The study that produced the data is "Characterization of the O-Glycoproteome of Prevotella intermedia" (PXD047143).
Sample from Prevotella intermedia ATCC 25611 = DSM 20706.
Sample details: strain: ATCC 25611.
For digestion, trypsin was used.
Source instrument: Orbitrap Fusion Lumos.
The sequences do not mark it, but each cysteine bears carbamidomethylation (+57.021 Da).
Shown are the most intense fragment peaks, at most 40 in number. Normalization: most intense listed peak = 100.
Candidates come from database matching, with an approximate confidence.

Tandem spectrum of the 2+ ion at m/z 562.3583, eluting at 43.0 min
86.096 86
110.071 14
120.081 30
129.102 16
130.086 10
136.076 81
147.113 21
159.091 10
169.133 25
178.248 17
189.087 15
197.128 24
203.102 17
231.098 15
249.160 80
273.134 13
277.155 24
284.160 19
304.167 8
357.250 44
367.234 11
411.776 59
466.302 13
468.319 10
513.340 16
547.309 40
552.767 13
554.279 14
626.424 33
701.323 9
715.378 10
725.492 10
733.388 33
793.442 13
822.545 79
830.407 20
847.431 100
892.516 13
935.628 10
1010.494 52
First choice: TSLPVIGVPIK - 99%
Modifications: none | Error: +0.7 ppm | Backbone bonds with an ion: 7 of 10 | Precursor neutral mass: 1122.702 Da
Identified fragments: imm L/I 86.096 | y1-H2O 129.102 | y1-NH3 130.086 | y1 147.113 | b2 189.087 | b3-H2O 284.160 | y3 357.250 | internal-PVIG 367.234 | y8^2+ 411.776 | internal-PVIGV 466.302 | y9^2+ 468.319 | y5 513.340 | y6 626.424 | y7 725.492 | y8 822.545 | y9 935.628